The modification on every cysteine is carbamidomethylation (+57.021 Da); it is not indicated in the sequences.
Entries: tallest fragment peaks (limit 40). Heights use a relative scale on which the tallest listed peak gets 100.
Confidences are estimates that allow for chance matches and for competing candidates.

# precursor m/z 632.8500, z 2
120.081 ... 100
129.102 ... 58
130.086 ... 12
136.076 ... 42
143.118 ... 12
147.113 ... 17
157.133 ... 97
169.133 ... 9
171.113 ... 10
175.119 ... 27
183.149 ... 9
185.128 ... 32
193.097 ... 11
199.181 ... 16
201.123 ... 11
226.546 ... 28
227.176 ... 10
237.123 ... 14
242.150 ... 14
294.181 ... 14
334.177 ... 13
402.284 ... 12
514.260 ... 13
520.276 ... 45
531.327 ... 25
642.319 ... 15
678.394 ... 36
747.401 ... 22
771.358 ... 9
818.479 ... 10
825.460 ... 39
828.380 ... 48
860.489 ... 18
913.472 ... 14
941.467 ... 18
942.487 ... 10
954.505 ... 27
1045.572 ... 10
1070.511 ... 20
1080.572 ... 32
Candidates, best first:
* AIGYLLNPEFK | 0.99
Modified residues: none; Molecular formula: C61H93N13O16; Error: -0.7 ppm; Explained intensity: 58%; Backbone bonds with an ion: 7 of 10; Taxon: Fervidobacterium pennivorans; Neutral mass: 1263.685 Da; Specificity: one end was not made by the enzyme; Residues the ladder does not order: A1-I2, L6-N7, P8-E9
Annotated peaks: 120.08 = immonium F, 129.10 = y1-H2O, 130.09 = y1-NH3, 136.08 = immonium Y, 143.12 = int(IG-CO), 147.11 = y1, 157.13 = a2, 171.11 = int(IG), 185.13 = b2, 199.18 = int(LL-CO), 227.18 = int(LL), 242.15 = b3, 294.18 = y2, 334.18 = int(IGY), 520.28 = y4, 747.40 = y6, 860.49 = y7, 1080.57 = y9

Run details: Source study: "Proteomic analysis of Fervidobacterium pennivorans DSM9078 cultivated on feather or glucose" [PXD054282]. Sample: Fervidobacterium pennivorans DSM 9078. Recorded for this sample: strain: DSM 9078; genome: CP003260. Proteolysis was carried out with trypsin. Recorded on Orbitrap Exploris 480.